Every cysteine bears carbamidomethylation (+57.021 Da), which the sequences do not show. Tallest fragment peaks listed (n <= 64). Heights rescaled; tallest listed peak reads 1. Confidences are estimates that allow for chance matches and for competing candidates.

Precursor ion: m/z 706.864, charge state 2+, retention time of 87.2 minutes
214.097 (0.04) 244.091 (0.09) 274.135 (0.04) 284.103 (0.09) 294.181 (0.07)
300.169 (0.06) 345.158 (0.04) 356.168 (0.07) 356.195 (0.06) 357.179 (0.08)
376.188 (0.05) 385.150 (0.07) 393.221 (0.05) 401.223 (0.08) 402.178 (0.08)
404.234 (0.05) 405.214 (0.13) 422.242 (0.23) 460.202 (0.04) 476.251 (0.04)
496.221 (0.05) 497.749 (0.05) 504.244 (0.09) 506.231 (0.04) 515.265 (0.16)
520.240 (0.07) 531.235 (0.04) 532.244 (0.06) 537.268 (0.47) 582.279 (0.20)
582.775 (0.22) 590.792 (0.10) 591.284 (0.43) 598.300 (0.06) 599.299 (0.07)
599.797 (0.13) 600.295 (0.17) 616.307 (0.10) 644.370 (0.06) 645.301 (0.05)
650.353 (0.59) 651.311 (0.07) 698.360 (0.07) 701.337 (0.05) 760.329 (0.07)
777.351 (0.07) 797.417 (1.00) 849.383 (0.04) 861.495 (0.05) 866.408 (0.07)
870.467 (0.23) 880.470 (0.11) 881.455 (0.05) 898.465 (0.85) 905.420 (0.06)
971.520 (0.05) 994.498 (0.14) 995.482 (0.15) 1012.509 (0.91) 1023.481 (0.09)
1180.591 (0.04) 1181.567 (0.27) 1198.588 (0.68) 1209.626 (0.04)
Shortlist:
* TLWNTFLDQFK	secure
Modified residues: none; Elemental formula: C68H97N15O18; Monoisotopic mass: 1411.7136 Da; Bond coverage: 8 of 10; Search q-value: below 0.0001; Protein: Uncharacterized protein (JYZ213_LOCUS4950, A0A813SEZ4); Protein positions: 758-768; Residues whose order the peaks leave open: T1-L2, F10-K11
Ion assignments: int(DQ) = 244.091; y2 = 294.181; int(LW) = 300.169; int(LDQ) = 357.179; int(FLD) = 376.188; b3 = 401.223; int(WNT) = 402.178; y3-NH3 = 405.214; y3 = 422.242; int(NTFL) = 476.251; y8-H2O^2 = 497.749; int(FLDQ) = 504.244; b4 = 515.265; y4-NH3 = 520.240; y4 = 537.268; y9-H2O^2 = 590.792; y9-NH3^2 = 591.284; b5-H2O = 598.300; y9^2 = 599.797; y9^2 13C = 600.295; b5 = 616.307; y5 = 650.353; y6 = 797.417; y7 = 898.465; y8-H2O = 994.498; y8-NH3 = 995.482; y8 = 1012.509; y9-NH3 = 1181.567; y9 = 1198.588

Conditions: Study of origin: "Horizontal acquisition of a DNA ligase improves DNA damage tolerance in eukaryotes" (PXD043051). Sample origin: Adineta vaga. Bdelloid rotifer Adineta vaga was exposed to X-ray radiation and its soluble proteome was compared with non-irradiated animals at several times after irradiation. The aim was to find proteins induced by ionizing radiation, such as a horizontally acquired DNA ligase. Recorded for this sample: material: whole animal soluble protein extract. Digest: trypsin. Note that the instrument was timsTOF Pro.